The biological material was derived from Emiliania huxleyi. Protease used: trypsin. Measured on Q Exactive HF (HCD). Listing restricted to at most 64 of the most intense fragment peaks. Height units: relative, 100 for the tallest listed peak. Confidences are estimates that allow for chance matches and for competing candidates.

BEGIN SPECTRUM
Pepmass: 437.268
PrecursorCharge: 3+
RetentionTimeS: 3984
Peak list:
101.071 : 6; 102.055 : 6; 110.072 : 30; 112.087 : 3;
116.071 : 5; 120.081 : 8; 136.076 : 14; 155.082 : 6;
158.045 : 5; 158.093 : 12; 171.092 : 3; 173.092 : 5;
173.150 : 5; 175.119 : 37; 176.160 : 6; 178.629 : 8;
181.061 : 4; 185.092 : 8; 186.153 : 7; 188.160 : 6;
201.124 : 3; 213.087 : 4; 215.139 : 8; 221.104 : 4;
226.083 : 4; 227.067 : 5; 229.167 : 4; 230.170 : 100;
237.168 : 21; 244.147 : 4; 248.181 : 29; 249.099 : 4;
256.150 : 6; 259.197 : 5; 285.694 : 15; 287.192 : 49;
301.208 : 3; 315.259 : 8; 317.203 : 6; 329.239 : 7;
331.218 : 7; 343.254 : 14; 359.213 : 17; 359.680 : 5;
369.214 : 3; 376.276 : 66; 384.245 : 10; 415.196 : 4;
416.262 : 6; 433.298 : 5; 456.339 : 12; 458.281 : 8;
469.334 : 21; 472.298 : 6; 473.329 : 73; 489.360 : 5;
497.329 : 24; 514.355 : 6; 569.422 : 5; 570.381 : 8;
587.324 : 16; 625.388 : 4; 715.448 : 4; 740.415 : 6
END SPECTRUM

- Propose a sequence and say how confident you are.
  [+229.1629]-GPLQDPPK[+229.1629] - 0.99

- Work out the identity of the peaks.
  101.071 is Imm-Q, 230.170 is whole tag, 237.168 is y2++, 259.197 is a1+, 285.694 is y3++, 287.192 is b1+, 376.276 is y1+, 384.245 is b2+, 469.334 is a3+, 473.329 is y2+, 497.329 is b3+, 570.381 is y3+, 625.388 is b4+, 740.415 is b5+

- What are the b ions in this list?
  b1, b2, b3, b4 and b5.

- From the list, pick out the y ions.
  y1, y2 and y3.